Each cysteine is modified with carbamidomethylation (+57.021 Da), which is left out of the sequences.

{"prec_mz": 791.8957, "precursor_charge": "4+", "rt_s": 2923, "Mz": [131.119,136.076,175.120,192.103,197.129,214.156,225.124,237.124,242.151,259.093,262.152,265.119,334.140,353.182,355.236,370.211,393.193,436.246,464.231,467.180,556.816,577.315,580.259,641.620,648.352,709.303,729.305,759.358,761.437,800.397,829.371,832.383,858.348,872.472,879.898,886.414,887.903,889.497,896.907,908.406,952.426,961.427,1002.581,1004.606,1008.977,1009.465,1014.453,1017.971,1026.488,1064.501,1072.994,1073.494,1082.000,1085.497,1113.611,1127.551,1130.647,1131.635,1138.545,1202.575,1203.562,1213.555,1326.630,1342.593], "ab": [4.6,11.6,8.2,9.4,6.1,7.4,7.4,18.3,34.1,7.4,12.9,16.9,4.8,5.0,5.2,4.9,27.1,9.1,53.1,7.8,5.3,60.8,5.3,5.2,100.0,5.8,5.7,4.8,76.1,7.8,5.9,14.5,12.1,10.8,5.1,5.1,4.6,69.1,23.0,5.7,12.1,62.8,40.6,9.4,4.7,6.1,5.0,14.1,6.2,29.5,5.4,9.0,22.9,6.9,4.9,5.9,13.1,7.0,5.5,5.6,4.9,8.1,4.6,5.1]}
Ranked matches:
#1 YTSDLEQARPQTSGEEELQLQLALAMSR, 0.99
PTMs: none
Molecular formula: C133H218N38O49S
Calculated mass: 3163.5456 Da
Mass error: +2.6 ppm
Share of listed intensity explained: 85%
Cleavages seen: 19 of 27
Source protein: Epsin-3 (EPN3, Q9H201)
Protein positions: 195-222
Organism: Homo sapiens
Residues whose order the peaks leave open: Y1-T2, S3-D4, Q7-A8, P10-E15
Ion assignments: 648.352 (y6), 761.437 (y7), 889.497 (y8), 961.427 (b17++), 577.315 (y5), 464.231 (y4), 1002.581 (y9), 242.151 (LQ internal), 1064.501 (b9), 393.193 (y3), 896.907 (b16++), 1082.000 (b19++), 237.124 (a2), 265.119 (b2), 832.383 (b15++), 1017.971 (b18++), 1130.647 (y10), 262.152 (y2), 952.426 (b17-H2O++), 136.076 (immonium Y), 872.472 (y8-NH3), 436.246 (y8-H2O++), 1073.494 (b19-NH3++), 175.120 (y1), 467.180 (b4), 259.093 (EE internal), 214.156 (LQ-CO internal), 1009.465 (b18-NH3++), 709.303 (b6), 908.406 (b8), 1202.575 (b21++), 1138.545 (b20++), 1072.994 (b19-H2O++), 556.816 (y10-H2O++), 580.259 (b5), 355.236 (LQL internal), 370.211 (QLQ internal), 1113.611 (y10-NH3), 334.140 (b3-H2O), 759.358 (b14-NH3++), 887.903 (b16-H2O++)

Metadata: The origin of the sample is Homo sapiens. The peptides result from digestion with trypsin. The fragments were produced by HCD.